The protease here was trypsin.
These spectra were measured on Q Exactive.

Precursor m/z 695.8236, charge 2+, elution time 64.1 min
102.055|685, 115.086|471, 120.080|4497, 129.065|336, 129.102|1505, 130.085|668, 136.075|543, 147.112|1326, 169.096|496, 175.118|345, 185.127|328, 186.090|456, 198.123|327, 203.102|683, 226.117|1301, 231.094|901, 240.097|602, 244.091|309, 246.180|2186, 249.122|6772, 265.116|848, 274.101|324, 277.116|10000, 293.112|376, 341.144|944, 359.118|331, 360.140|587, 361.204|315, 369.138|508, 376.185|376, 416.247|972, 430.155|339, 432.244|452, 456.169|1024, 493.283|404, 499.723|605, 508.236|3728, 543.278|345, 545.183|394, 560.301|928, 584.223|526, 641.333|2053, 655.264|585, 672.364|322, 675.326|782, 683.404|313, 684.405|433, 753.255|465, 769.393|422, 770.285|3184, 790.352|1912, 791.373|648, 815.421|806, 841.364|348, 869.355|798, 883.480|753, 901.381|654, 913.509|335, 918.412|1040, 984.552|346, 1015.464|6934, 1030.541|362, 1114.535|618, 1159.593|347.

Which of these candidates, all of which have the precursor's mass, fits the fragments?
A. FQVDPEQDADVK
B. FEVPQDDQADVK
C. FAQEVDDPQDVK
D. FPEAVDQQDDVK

The answer is B.

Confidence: secure
Matched peaks:
| m/z | ion |
|---|---|
| 102.06 | Imm-E |
| 120.08 | Imm-F |
| 129.10 | y1-H2O |
| 130.09 | y1-NH3 |
| 147.11 | y1 |
| 198.12 | PQ-CO internal |
| 226.12 | PQ internal |
| 244.09 | QD internal |
| 246.18 | y2 |
| 249.12 | a2 |
| 277.12 | b2 |
| 341.14 | PQD internal |
| 359.12 | QDD internal |
| 361.20 | y3 |
| 376.19 | b3 |
| 430.16 | DDQA internal |
| 432.24 | y4 |
| 456.17 | PQDD internal |
| 499.72 | y9-NH3 2+ |
| 508.24 | y9 2+ |
| 543.28 | y5-NH3 |
| 560.30 | y5 |
| 655.26 | PQDDQA internal |
| 675.33 | y6 |
| 790.35 | y7 |
| 901.38 | y8-NH3 |
| 918.41 | y8 |
| 1015.46 | y9 |
| 1114.54 | y10 |